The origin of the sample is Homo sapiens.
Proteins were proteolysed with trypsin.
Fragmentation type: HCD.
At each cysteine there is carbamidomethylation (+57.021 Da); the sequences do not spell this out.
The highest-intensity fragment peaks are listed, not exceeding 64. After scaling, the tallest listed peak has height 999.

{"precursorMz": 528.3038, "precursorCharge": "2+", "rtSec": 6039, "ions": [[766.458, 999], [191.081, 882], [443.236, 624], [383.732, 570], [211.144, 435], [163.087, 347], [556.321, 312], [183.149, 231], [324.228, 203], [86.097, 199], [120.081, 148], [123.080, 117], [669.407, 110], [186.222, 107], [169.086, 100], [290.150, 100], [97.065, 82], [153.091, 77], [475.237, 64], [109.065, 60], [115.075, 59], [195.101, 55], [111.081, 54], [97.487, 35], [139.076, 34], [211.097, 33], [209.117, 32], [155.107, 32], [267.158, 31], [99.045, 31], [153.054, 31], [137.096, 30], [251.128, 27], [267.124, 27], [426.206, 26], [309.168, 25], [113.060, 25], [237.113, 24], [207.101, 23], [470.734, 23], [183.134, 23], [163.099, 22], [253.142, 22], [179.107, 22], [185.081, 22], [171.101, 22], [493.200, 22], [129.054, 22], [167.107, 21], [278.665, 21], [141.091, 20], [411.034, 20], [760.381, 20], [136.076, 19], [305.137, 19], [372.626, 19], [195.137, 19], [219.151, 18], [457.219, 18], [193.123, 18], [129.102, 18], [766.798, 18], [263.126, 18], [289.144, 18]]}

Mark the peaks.
86.097: imm. L/I, 120.081: imm. F, 163.087: a1, 183.149: internal-PL-CO, 191.081: b1, 211.144: internal-PL, 278.665: y5++, 290.150: b2, 324.228: internal-PLL, 383.732: y7++, 426.206: y4-NH3, 443.236: y4, 556.321: y5, 669.407: y6, 766.458: y7

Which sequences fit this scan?
(carb)-FVPLLPGNR
Estimated probability: 0.98

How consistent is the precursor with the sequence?
We calculate m/z 528.3035, so the error is +0.6 ppm.

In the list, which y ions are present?
y4, y5, y6 and y7.

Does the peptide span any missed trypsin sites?
The peptide contains none.

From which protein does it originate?
DNA-dependent protein kinase catalytic subunit (PRKDC, P78527), residues 1194 to 1202.